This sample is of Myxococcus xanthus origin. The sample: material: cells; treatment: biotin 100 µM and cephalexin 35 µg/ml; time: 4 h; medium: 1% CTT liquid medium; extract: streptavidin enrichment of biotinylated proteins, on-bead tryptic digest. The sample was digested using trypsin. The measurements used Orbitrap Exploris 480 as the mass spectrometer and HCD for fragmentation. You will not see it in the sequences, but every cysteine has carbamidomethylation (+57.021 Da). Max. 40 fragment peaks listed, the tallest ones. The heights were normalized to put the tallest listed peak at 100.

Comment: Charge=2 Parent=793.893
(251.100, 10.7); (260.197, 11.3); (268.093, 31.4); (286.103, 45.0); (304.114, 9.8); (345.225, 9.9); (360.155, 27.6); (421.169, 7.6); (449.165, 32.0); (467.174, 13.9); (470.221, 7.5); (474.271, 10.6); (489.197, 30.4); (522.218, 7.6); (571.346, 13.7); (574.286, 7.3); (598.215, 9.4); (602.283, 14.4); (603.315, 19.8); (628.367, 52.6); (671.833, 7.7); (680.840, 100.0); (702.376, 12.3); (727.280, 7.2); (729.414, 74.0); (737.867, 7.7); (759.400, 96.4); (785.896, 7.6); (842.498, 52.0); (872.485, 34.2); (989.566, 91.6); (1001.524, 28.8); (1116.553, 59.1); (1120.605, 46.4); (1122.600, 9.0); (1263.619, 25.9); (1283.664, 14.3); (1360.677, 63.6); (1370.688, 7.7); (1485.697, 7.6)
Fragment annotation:
989.57  y9
729.41  y7
628.37  y6
842.50  y8
1120.61  y10
286.10  b3-H2O
449.17  b4-H2O
1283.66  y11
467.17  b4
571.35  y5
260.20  y2
251.10  internal SY
304.11  b3
598.22  b5
727.28  b6-H2O
Leading candidate: DTSYMFITGPDVIK
Conf.: very high, 99%
Molecular formula: C72H111N15O23S
Monoisotopic mass: 1585.7698 Da
Measured neutral mass: 1585.771 Da
Order taken from the database: D1-S3, P10-V12, I13-K14